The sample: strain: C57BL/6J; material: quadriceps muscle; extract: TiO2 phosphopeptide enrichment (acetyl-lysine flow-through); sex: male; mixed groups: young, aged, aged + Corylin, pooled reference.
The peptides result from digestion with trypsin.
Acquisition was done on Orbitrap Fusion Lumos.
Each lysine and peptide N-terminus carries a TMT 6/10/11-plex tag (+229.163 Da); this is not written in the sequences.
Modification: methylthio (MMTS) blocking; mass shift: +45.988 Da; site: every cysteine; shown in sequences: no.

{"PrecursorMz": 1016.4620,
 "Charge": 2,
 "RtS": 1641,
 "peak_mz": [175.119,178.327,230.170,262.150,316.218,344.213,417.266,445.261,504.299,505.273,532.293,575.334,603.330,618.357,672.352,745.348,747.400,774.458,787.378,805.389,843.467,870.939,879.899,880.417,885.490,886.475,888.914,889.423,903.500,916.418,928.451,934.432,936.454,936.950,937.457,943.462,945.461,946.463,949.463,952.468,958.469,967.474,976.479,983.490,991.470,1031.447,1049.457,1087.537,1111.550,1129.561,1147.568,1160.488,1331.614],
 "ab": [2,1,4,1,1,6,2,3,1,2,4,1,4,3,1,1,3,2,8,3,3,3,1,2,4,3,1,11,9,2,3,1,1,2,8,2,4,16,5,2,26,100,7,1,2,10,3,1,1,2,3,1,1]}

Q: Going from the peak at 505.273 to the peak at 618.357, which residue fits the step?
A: Spacing 113.084 -> leucine or isoleucine (L/I), residue mass 113.084.

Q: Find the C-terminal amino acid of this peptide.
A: Residue: arginine (R).

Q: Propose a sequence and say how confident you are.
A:
  NTSAS(+79.97)DEDERLSVGSR [99%]

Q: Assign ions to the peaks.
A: 175.119 (y1) | 230.170 (intact tag) | 262.150 (y2) | 316.218 (a1) | 344.213 (b1) | 417.266 (a2) | 445.261 (b2) | 504.299 (a3) | 505.273 (y5) | 532.293 (b3) | 575.334 (a4) | 603.330 (b4) | 618.357 (y6) | 672.352 (b5-H3PO4) | 745.348 (y14-H3PO4^2) | 774.458 (y7) | 787.378 (b6-H3PO4) | 880.417 (b15-H3PO4^2) | 885.490 (y8-H2O) | 886.475 (y8-NH3) | 903.500 (y8) | 916.418 (b7-H3PO4) | 967.474 (precursor-H3PO4^2) | 1031.447 (b8-H3PO4) | 1129.561 (y10-H2O) | 1147.568 (y10) | 1160.488 (b9-H3PO4) | 1331.614 (y12-H3PO4)

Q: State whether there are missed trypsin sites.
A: 1; cleavage was missed after R10.

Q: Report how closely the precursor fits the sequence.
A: From the calculated m/z, 1016.4627, an error of -0.7 ppm follows.

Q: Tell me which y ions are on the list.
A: y1, y2, y5, y6, y7, y8 and y10.